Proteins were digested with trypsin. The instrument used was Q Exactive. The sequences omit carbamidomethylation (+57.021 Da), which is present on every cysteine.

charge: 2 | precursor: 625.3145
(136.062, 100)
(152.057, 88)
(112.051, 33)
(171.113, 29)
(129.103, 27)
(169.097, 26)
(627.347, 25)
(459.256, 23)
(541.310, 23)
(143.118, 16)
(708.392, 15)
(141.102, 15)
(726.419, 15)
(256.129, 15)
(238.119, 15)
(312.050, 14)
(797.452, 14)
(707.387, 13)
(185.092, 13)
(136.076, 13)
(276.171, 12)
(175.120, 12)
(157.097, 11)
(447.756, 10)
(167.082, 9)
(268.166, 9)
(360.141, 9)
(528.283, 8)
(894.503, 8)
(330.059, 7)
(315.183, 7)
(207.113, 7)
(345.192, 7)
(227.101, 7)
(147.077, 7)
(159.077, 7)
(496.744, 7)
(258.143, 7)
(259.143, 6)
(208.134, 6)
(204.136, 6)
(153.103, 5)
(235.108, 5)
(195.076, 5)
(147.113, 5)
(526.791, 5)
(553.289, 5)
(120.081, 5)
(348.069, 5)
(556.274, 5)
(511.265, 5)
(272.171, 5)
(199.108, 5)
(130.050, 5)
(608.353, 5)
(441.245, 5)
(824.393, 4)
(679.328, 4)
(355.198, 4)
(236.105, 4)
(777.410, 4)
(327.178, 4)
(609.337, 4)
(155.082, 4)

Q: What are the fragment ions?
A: 129.103 = y1-H2O, 143.118 = a2, 147.113 = y1, 153.103 = b2-H2O, 171.113 = b2, 204.136 = y2, 238.119 = int. ASP-H2O, 256.129 = int. ASP, 258.143 = b3, 268.166 = int. PAV, 355.198 = b4, 441.245 = y5-H2O, 447.756 = y10-H3PO4^2, 459.256 = y5, 496.744 = y10^2, 526.791 = y12-H3PO4^2, 528.283 = y6-H3PO4, 627.347 = y7-H3PO4, 726.419 = y8-H3PO4, 797.452 = y9-H3PO4, 824.393 = y8, 894.503 = y10-H3PO4

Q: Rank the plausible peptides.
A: VASPAVVS[+79.9663]PGTGK
P(correct): 99%
Not ruled out: none in contention

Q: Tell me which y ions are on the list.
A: y1, y2, y5, y8 and y10.